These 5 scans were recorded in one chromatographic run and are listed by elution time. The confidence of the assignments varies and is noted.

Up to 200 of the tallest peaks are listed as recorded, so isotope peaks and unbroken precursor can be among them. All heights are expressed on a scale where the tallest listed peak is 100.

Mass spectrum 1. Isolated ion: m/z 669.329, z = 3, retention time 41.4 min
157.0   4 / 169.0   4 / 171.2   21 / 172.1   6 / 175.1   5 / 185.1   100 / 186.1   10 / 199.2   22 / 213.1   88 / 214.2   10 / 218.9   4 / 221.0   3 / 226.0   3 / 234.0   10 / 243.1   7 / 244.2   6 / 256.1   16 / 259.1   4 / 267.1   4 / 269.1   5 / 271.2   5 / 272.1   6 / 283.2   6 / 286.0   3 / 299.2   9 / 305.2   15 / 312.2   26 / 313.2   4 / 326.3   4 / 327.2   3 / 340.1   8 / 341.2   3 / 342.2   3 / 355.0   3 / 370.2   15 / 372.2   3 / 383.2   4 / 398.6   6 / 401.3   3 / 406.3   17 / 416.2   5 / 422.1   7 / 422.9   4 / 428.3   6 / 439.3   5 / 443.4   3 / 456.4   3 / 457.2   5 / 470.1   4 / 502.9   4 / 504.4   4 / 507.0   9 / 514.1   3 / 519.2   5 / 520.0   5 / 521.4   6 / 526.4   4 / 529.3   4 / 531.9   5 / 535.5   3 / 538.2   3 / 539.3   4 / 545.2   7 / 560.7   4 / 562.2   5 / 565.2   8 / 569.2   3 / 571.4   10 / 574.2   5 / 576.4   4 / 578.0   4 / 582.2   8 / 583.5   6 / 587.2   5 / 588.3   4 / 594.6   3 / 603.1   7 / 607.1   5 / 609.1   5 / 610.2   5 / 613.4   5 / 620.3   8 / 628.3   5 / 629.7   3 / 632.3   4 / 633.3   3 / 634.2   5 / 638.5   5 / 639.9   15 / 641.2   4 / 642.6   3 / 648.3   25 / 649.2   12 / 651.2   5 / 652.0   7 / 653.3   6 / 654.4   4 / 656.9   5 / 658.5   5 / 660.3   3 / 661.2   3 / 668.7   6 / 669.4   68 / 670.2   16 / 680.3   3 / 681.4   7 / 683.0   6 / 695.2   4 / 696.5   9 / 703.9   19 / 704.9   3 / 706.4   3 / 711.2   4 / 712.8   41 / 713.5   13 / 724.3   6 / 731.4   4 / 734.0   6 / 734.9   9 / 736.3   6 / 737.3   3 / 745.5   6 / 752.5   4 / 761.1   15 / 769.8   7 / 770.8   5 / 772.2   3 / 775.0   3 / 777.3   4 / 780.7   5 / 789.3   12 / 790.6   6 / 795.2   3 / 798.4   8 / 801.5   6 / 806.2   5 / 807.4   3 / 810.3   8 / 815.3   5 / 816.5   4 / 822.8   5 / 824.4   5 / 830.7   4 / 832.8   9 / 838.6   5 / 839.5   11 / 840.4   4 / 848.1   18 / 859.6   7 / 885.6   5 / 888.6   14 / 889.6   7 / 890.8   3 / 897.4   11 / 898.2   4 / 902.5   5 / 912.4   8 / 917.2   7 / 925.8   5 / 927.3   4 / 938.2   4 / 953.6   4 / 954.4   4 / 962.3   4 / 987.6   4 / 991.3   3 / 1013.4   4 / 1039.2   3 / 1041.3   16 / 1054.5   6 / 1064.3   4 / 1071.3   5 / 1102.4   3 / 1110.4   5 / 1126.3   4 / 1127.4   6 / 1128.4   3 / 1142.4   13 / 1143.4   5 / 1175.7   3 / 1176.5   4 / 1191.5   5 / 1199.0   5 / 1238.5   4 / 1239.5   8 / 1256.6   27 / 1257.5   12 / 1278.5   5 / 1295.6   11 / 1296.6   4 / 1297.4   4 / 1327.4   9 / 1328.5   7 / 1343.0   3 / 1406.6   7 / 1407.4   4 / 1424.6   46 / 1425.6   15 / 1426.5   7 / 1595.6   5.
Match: VIVVGNPANTNC(+305.07)LTASK 0.75 / another sequence or form 0.25
Annotation: 234.0 y2, 305.2 y3, 406.3 y4, 519.2 y5, 927.3 y6, 1041.3 y7, 1142.4 y8, 1256.6 y9, 1327.4 y10, 1424.6 y11, 712.8 y11++, 1595.6 y13, 848.1 y14++, 897.4 y15++, 213.1 b2, 312.2 b3, 582.2 b6, 1239.5 y9-NH3, 703.9 y11-H2O++, 789.3 y13-H2O++, 888.6 y15-H2O++, 185.1 a2, 1143.4 y8 M+1, 1257.5 y9 M+1, 1328.5 y10 M+1, 1425.6 y11 M+1

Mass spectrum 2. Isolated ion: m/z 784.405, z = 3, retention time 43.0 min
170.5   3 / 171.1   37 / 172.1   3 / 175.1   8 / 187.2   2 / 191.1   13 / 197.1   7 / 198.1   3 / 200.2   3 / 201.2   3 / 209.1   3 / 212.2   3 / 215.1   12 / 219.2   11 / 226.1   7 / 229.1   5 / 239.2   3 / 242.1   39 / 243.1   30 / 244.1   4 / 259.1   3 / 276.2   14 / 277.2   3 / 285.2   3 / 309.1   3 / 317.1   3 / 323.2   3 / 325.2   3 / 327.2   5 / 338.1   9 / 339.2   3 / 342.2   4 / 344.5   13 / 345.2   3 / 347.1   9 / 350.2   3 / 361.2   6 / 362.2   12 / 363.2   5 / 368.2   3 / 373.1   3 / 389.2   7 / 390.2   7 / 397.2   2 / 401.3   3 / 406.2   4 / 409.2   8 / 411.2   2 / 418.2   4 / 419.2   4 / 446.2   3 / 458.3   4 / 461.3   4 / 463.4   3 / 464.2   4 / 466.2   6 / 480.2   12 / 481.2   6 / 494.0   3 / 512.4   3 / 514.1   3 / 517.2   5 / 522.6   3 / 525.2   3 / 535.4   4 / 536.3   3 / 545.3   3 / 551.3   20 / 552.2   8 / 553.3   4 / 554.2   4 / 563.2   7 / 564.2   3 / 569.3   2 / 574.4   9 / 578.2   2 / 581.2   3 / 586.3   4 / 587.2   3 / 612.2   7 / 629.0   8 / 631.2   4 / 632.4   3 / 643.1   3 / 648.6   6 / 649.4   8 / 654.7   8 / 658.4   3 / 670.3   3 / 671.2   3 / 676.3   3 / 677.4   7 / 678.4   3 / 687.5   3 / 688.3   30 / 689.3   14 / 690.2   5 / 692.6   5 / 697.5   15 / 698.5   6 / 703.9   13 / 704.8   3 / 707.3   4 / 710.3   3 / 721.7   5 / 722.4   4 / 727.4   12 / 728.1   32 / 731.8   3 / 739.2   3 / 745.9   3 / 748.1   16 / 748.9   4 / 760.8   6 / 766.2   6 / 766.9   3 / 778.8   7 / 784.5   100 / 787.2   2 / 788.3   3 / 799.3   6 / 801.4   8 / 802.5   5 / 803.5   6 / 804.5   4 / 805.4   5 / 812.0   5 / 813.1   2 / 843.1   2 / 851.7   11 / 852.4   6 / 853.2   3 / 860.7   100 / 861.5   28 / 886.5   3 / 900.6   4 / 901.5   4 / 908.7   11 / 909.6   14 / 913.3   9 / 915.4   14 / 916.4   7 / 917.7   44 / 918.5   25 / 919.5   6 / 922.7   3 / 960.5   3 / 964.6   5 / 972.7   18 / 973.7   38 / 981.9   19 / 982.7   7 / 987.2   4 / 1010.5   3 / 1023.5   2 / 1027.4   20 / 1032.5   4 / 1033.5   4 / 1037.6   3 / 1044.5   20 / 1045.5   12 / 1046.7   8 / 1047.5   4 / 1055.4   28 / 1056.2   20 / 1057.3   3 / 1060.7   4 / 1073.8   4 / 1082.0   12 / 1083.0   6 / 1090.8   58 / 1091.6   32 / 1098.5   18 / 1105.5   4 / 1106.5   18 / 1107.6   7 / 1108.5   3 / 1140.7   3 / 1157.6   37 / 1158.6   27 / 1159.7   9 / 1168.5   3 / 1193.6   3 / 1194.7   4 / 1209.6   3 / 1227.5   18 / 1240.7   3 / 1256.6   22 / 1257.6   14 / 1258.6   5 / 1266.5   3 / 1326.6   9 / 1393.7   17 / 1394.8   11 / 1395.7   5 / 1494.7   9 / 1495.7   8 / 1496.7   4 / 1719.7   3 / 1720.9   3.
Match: AVAFQNPQTHVIENLHAAAYR isolated at M+1 0.65 / AVAFQN(+0.98)PQTHVIENLHAAAYR 0.15 / AVAFQNPQ(+0.98)THVIENLHAAAYR 0.05 / another sequence or form 0.15
Annotation for the leading candidate: 175.1 y1, 338.1 y2, 409.2 y3, 480.2 y4, 551.3 y5, 276.2 y5++, 688.3 y6, 801.4 y7, 915.4 y8, 1044.5 y9, 1157.6 y10, 1256.6 y11, 1393.7 y12, 697.5 y12++, 1494.7 y13, 748.1 y13++, 860.7 y15++, 917.7 y16++, 981.9 y17++, 1055.4 y18++, 703.9 y18+++, 1090.8 y19++, 727.4 y19+++, 171.1 b2, 242.1 b3, 389.2 b4, 517.2 b5, 631.2 b6, 1193.6 b11, 670.3 y6-H2O, 1027.4 y9-NH3, 1082.0 y19-NH3++ or y19-H2O++, 552.2 y5 M+1, 689.3 y6 M+1, 802.5 y7 M+1, 916.4 y8 M+1, 1045.5 y9 M+1, 1158.6 y10 M+1, 1257.6 y11 M+1, 1394.8 y12 M+1, 1495.7 y13 M+1

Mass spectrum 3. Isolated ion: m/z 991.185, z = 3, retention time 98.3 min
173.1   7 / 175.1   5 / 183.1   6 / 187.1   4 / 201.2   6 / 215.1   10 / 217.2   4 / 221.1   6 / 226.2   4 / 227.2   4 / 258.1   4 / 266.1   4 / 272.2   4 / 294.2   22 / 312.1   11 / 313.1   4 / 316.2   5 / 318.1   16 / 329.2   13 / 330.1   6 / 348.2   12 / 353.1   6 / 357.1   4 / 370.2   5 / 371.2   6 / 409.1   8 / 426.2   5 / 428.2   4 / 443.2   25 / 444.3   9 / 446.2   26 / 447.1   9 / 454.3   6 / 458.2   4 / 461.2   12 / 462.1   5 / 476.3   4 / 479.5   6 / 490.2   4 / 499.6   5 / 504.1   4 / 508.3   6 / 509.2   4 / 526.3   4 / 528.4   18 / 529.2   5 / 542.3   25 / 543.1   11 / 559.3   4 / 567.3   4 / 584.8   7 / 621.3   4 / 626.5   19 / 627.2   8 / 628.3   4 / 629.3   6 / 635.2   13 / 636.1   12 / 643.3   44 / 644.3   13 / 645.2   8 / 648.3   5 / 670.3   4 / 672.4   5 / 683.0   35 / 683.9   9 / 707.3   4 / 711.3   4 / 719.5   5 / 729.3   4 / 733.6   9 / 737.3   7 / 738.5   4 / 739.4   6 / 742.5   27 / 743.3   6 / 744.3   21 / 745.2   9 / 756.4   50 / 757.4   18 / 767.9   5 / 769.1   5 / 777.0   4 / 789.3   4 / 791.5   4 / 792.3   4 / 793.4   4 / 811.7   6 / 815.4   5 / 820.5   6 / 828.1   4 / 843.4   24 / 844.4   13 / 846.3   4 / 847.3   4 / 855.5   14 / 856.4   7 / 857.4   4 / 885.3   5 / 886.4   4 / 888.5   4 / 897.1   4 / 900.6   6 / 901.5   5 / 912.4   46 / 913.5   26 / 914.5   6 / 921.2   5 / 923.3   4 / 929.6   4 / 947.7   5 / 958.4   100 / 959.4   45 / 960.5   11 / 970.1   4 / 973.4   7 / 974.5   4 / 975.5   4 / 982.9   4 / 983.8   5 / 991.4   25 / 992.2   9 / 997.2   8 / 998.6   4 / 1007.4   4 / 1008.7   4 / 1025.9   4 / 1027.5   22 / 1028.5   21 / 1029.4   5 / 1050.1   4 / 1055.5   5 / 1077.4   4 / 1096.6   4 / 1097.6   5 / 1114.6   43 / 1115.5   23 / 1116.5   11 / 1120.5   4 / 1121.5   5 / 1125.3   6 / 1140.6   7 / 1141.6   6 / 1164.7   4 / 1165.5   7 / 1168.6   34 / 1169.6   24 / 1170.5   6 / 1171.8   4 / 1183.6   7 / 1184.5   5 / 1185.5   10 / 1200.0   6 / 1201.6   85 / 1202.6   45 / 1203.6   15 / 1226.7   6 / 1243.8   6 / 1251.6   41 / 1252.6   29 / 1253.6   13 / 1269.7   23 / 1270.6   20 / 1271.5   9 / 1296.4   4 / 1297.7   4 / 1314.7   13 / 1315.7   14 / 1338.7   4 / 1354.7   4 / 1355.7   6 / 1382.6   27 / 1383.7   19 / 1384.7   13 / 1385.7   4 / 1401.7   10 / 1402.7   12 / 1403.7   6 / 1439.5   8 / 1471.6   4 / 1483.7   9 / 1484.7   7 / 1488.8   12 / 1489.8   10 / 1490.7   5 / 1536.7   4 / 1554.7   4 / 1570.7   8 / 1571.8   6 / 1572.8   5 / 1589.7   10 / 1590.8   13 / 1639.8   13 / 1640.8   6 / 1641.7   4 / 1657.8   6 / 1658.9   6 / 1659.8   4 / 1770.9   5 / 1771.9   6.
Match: (+27.99)-YRIPADVDPLTITSSLSSDGVLTVNGPR 0.55 / another sequence or form 0.45
Annotation: 175.1 y1, 272.2 y2, 329.2 y3, 443.2 y4, 542.3 y5, 643.3 y6, 756.4 y7, 855.5 y8, 912.4 y9, 1027.5 y10, 1114.6 y11, 1201.6 y12, 1314.7 y13, 1401.7 y14, 1488.8 y15, 1589.7 y16, 348.2 b2, 461.2 b3, 629.3 b5, 744.3 b6, 843.4 b7, 958.4 b8, 1055.5 b9, 528.4 b9++, 1168.6 b10, 1269.7 b11, 635.2 b11++, 1382.6 b12, 1483.7 b13, 742.5 b13++, 1570.7 b14, 1657.8 b15, 1770.9 b16, 312.1 y3-NH3, 426.2 y4-NH3, 1183.6 y12-H2O, 1251.6 b11-H2O, 683.0 b12-H2O++, 1639.8 b15-H2O, 444.3 y4 M+1, 462.1 b3 M+1, 543.1 y5 M+1, 644.3 y6 M+1, 745.2 b6 M+1, 757.4 y7 M+1, 844.4 b7 M+1, 856.4 y8 M+1, 913.5 y9 M+1, 959.4 b8 M+1, 1115.5 y11 M+1, 1169.6 b10 M+1, 1184.5 y12-H2O M+1, 1202.6 y12 M+1, 1270.6 b11 M+1, 1383.7 b12 M+1, 1484.7 b13 M+1, 1489.8 y15 M+1, 1640.8 b15-H2O M+1, 1658.9 b15 M+1, 1771.9 b16 M+1

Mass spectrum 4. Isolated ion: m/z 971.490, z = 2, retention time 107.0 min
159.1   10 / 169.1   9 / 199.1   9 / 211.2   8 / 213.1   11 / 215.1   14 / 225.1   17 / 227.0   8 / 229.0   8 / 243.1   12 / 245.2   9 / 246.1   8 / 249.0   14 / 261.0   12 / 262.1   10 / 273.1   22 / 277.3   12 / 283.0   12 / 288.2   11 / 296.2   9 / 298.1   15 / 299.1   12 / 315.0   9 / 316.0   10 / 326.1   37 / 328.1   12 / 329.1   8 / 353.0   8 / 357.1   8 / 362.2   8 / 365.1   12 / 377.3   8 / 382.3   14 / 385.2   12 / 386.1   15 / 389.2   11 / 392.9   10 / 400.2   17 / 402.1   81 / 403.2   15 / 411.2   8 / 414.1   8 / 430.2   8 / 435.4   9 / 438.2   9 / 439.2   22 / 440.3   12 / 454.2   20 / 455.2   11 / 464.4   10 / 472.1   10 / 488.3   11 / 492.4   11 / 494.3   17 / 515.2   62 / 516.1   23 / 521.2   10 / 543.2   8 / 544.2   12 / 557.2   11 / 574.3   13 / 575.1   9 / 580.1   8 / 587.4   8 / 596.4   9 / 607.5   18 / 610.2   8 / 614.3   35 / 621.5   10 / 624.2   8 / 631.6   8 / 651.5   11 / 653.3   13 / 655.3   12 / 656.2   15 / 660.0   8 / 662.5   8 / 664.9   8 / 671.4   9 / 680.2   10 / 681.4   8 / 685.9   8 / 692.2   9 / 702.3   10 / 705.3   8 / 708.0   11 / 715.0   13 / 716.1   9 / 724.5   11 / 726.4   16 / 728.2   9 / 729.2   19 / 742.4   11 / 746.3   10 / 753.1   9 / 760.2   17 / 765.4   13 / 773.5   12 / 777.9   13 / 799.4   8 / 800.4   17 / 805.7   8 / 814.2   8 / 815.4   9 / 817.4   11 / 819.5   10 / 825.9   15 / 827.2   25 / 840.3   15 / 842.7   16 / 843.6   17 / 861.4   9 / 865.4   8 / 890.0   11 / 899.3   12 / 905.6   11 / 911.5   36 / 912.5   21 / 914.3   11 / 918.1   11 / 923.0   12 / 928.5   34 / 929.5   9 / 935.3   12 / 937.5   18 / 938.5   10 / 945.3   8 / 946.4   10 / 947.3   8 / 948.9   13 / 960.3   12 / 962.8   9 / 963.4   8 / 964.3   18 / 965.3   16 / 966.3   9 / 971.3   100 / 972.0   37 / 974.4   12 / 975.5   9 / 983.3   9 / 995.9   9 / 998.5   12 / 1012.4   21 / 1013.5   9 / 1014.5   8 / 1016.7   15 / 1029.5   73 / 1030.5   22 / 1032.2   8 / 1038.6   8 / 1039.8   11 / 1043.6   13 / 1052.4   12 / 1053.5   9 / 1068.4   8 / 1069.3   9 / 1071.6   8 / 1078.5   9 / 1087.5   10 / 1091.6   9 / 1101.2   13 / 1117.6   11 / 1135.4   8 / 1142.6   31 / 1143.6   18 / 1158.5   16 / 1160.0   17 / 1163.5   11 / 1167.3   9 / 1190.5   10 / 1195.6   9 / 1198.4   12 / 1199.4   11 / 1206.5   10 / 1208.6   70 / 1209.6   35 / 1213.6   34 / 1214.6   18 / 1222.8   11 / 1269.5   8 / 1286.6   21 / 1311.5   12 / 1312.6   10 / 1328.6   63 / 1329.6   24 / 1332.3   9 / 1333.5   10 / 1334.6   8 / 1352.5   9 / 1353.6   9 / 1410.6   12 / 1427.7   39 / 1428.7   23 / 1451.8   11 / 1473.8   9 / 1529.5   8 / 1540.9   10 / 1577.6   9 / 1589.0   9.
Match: (+27.99)-IMEIVDAITTTAQSHQR 0.90
Annotation: 655.3 y5, 726.4 y6, 827.2 y7, 928.5 y8, 1029.5 y9, 1142.6 y10, 1213.6 y11, 1328.6 y12, 1427.7 y13, 273.1 b2, 402.1 b3, 515.2 b4, 614.3 b5, 729.2 b6, 800.4 b7, 403.2 b3 M+1, 516.1 b4 M+1, 929.5 y8 M+1, 1030.5 y9 M+1, 1143.6 y10 M+1, 1214.6 y11 M+1, 1329.6 y12 M+1, 1428.7 y13 M+1

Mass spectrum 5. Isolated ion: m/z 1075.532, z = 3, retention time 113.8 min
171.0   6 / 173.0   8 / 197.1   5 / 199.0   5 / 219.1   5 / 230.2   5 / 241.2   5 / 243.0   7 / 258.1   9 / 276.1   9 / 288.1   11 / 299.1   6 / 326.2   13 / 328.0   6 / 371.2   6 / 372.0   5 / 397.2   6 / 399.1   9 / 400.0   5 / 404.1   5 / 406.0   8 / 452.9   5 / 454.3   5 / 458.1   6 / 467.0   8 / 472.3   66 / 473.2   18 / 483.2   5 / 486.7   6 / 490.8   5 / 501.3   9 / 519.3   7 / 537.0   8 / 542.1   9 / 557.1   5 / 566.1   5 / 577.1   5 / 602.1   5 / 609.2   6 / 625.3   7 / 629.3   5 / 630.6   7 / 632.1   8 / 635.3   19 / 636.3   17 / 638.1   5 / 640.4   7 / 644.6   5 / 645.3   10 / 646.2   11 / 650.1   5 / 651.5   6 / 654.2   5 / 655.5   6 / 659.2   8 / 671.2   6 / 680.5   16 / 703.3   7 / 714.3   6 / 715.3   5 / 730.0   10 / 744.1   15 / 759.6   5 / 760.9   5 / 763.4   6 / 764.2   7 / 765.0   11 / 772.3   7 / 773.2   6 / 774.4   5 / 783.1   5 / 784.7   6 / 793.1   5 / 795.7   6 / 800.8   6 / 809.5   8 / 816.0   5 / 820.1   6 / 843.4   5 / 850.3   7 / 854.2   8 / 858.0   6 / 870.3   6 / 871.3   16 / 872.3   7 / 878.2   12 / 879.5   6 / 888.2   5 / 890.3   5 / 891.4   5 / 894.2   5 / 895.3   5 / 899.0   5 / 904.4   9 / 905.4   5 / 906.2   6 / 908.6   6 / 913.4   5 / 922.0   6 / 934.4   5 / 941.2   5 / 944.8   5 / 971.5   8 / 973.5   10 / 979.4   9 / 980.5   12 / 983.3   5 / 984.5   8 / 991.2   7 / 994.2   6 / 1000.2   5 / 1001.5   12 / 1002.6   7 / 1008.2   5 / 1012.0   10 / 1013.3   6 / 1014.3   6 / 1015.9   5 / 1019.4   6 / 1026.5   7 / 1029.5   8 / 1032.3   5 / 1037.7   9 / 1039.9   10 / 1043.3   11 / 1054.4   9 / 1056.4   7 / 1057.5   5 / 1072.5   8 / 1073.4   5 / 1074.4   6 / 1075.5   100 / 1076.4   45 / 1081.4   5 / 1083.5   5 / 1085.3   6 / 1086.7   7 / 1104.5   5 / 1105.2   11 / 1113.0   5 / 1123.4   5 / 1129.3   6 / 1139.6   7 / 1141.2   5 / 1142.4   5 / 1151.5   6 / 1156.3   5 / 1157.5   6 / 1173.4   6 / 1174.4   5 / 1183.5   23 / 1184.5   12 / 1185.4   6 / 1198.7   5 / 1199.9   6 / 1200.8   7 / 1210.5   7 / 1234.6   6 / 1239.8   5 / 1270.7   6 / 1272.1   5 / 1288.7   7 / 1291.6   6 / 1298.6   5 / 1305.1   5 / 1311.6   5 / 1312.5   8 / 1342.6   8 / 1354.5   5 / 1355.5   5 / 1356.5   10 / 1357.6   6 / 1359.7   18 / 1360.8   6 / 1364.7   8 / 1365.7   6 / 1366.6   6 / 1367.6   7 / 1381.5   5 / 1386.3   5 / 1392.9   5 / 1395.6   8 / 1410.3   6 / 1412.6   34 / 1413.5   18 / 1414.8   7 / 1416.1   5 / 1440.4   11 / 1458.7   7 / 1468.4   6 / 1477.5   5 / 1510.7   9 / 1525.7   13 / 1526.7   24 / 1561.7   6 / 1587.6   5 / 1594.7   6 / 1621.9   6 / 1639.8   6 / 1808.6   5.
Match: AFAGDIANQLATDAVQILGGN(+0.98)GFNTEYPVEK 0.85 / AFAGDIANQLATDAVQILGGNGFN(+0.98)TEYPVEK 0.15
Same sequence; the site is what is uncertain.
Annotation for the leading candidate: 276.1 y2, 472.3 y4, 635.3 y5, 979.4 y8, 1183.5 y10, 1298.6 y11, 1355.5 y12, 1412.6 y13, 1525.7 y14, 820.1 y15++, 1026.5 y19++, 1468.4 y28++, 219.1 b2, 646.2 b7, 1001.5 b10, 1072.5 b11, 1359.7 b14, 1458.7 b15, 730.0 b15++, 258.1 y2-H2O, 1395.6 y13-NH3, 870.3 b9-H2O, 984.5 b10-NH3, 1342.6 b14-NH3, 473.2 y4 M+1, 1002.6 b10 M+1, 1073.4 b11 M+1, 1184.5 y10 M+1, 1360.8 b14 M+1, 1413.5 y13 M+1

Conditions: The analysed material came from Homo sapiens. Recorded for this sample: material: skeletal muscle biopsy; clinical group: healthy (no neuromuscular disorder); extract: whole tissue protein lysate, tryptic digest. Proteolysis: trypsin. Spectra from Orbitrap Fusion Lumos, fragmentation method HCD. Fragment tolerance: 0.5 m/z.